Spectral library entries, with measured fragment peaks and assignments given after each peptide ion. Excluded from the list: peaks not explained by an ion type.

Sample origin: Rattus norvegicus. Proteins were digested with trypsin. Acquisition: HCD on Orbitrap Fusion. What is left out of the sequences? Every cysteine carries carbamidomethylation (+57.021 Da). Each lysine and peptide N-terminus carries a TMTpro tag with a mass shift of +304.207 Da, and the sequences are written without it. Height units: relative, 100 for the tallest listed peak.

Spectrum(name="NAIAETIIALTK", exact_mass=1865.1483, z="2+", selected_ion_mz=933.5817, mz_values=[305.214,419.257,451.320,462.299,490.294,552.367,575.383,603.378,665.451,674.415,736.489,803.458,849.572,886.495,904.505,962.657,999.579,1017.589,1018.593,1130.674,1131.677,1201.711], intensity_values=[28,71,70,23,100,62,22,73,45,45,55,42,26,18,45,9,21,29,36,27,37,13], label=["cleaved tag","b1","y1","a2","b2","y2","a3","b3","y3","b4","y4","b5","y5","b6-H2O","b6","y6","b7-H2O","b7","b7 iso1","b8","b8 iso1","b9"])
Confidence in the match: firm

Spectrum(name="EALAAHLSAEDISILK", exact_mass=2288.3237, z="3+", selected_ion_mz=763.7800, mz_values=[201.123,251.150,305.214,434.257,449.259,451.320,505.294,505.801,540.312,549.317,564.403,575.830,618.378,649.357,649.859,677.487,689.415,706.870,707.371,760.452,797.923,798.424,877.602,897.510], intensity_values=[6,7,19,13,64,73,14,23,18,24,48,13,23,9,9,11,46,29,31,100,8,11,6,8], label=["int LS","int HL","cleaved tag","b1","b6 2+","y1","b2","b7 2+","b8-H2O 2+","b8 2+","y2","b9-H2O 2+","b3","b10 2+","b10 2+ iso1","y3","b4","b11 2+","b11 2+ iso1","b5","b13-H2O 2+","b13-H2O 2+ iso1","y5","b6"])
Confidence in the match: firm

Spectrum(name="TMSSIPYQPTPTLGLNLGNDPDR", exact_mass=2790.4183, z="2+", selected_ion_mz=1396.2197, mz_values=[175.119,233.128,261.123,305.214,370.172,378.267,387.198,389.182,406.262,509.306,537.302,596.340,606.323,624.334,673.289,683.371,693.355,711.366,796.455,806.439,824.450,1070.522,1071.523,1212.625,1381.704,1382.709,1579.805,1580.809], intensity_values=[46,6,5,11,9,5,100,11,26,4,14,5,4,28,6,18,37,88,34,22,50,6,7,4,8,9,9,15], label=["y1","int PY-CO","int PY","cleaved tag","y3-NH3","a1","y3","int PYQ","b1","a2","b2","a3","b3-H2O","b3","y6","a4","b4-H2O","b4","a5","b5-H2O","b5","y10","y10 iso1","b8","y13","y13 iso1","y15","y15 iso1"])
Confidence in the match: firm

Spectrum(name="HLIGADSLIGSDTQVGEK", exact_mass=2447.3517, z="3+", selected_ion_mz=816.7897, mz_values=[230.113,305.214,334.724,363.235,398.754,414.278,442.273,451.320,456.267,490.778,499.783,547.319,555.357,556.325,580.362,637.384,668.441,736.452,911.528,980.548,998.558,1093.631,1111.640], intensity_values=[8,19,15,25,14,8,36,60,45,100,64,30,35,14,14,73,28,31,10,7,12,9,13], label=["int TQ","cleaved tag","b3 2+","b4 2+","b5 2+","a1","b1","y1","b6 2+","b7-H2O 2+","b7 2+","b8-H2O 2+","b2","b8 2+","y2","y3","b3","y4","b6","b7-H2O","b7","b8-H2O","b8"])
Confidence in the match: firm